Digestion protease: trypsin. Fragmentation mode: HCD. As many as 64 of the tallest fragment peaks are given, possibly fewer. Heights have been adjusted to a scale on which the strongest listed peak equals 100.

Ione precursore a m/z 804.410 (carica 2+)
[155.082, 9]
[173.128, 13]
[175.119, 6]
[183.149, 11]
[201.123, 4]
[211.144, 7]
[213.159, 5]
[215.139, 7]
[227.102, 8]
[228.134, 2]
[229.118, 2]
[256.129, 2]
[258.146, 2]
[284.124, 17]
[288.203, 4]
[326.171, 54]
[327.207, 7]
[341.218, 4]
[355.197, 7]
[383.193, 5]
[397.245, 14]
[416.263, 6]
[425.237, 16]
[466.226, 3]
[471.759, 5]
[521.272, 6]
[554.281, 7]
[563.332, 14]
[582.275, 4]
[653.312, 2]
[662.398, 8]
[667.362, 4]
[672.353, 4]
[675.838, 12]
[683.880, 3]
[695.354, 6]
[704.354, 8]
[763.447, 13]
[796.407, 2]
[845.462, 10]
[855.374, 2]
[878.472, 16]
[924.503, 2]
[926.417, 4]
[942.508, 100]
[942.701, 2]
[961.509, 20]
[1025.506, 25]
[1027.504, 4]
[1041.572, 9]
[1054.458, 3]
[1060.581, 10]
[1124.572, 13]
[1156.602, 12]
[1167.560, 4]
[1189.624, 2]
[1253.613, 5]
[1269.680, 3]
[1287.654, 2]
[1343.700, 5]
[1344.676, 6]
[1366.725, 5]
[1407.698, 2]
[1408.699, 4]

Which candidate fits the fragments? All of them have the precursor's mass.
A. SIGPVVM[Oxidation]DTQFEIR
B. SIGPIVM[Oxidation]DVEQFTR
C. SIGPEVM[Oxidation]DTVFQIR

C
Looking at matched b and y ions, we get 9 for A, 8 for B and 16 for C.

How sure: 0.99
Marked peaks: {"175.119": "y1", "288.203": "y2", "416.263": "y3", "563.332": "y4", "662.398": "y5", "763.447": "y6", "878.472": "y7", "1025.506": "y8", "1124.572": "y9", "1253.613": "y10", "675.838": "y11 2+", "1407.698": "y12", "704.354": "y12 2+", "201.123": "b2", "258.146": "b3", "355.197": "b4", "961.509": "y8-CH4SO", "1060.581": "y9-CH4SO", "554.281": "y9-NH3 2+", "1189.624": "y10-CH4SO", "1343.700": "y12-CH4SO", "672.353": "y12-CH4SO 2+", "695.354": "y12-H2O 2+", "466.226": "b5-H2O", "173.128": "a2", "284.124": "GPE internal", "326.171": "PEV internal", "383.193": "GPEV internal"}
Looks chimeric with: EIPLDVPPQVC[Carbamidomethyl]ITK (2+, m/z 804.94): y4 521.272, b6 667.362, y8 942.508, y9 1041.572, y10 1156.602, y11 1269.680